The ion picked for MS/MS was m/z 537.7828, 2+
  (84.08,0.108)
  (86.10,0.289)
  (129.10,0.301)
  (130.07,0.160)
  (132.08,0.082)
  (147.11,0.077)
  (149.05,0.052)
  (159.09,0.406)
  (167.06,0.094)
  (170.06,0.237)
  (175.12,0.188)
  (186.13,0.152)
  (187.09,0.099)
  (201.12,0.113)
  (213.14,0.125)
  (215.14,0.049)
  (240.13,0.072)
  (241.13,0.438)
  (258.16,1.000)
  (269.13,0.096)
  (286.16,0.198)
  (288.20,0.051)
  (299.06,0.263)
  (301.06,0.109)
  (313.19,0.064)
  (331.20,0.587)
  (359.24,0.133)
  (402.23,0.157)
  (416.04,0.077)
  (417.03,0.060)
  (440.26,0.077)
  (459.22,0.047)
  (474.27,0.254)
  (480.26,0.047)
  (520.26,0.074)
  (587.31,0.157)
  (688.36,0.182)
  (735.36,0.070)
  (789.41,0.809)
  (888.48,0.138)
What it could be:
  WVTTGQAPSK (99%)
Mods: none
Elemental formula: C48H75N13O15
Calculated monoisotopic mass: 1073.5506 Da
Matched intensity: 56%
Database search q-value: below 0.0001
Species: Frankia alni
Neutral mass: 1073.551 Da
Ion assignments: a2 (258.16), y8 (789.41), y3 (331.20), W immonium (159.09), y1-H2O (129.10), b2 (286.16), y7 (688.36), y4 (402.23), y6 (587.31), y9 (888.48), int(VT) (201.12), K-NH3 immonium (84.08), y1 (147.11), y3-H2O (313.19)

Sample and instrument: The material is from Frankia alni ACN14a. Conditions of this sample: strain: ACN14a. Digestion of the proteins employed trypsin. Acquisition instrument: Q Exactive.